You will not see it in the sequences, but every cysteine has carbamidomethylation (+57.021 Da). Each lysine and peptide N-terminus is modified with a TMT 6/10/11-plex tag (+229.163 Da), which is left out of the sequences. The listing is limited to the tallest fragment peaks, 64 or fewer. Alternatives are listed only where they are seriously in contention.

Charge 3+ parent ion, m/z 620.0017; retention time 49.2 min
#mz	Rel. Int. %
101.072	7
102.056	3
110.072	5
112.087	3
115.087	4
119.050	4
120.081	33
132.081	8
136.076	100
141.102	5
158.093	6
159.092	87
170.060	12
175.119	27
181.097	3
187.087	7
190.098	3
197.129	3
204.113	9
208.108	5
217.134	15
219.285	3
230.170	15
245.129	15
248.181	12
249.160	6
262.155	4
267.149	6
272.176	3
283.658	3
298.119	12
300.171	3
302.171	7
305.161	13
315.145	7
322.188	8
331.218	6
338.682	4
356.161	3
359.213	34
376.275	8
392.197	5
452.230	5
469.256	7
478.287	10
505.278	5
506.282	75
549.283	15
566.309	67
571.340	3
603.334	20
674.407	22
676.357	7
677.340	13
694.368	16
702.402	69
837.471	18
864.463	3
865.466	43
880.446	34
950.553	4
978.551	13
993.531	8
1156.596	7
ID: EFPVYLWQPFFR, probability 99%
Modified residues: only the fixed ones
Molecular formula: C92[13C]4H129N18[15N]O19
Calculated monoisotopic mass: 1856.9817 Da
Backbone bonds with an ion: 11 of 11
From protein: Protein Niban 1 (NIBAN1, Q9BZQ8)
Protein's organism: Homo sapiens
Measured neutral mass: 1856.983 Da
Residues the ladder does not order: none
Interpreted peaks: 136.076 Imm-Y, 159.092 Imm-W, 506.282 b2, 702.402 b4, 566.309 y4, 865.466 b5, 880.446 y6, 359.213 b1, 120.081 Imm-F, 175.119 y1, 674.407 a4, 603.334 b3, 837.471 a5, 694.368 y5, 217.134 int. FP-CO, 549.283 y4-NH3, 245.129 int. FP, 230.170 cleaved tag, 305.161 y2-NH3, 978.551 b6, 677.340 y5-NH3, 478.287 a2, 322.188 y2, 993.531 y7, 1156.596 y8, 315.145 int. WQ, 469.256 y3, 101.072 Imm-Q, 158.093 y1-NH3, 331.218 a1, 452.230 y3-NH3, 392.197 int. PFF, 950.553 a6, 112.087 Imm-R-NH3, 283.658 y4++, 272.176 int. LW-CO, 300.171 int. LW, 197.129 int. PV, 102.056 Imm-E

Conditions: This sample is of Homo sapiens origin. The protease used was trypsin. The experiment used HCD for fragmentation.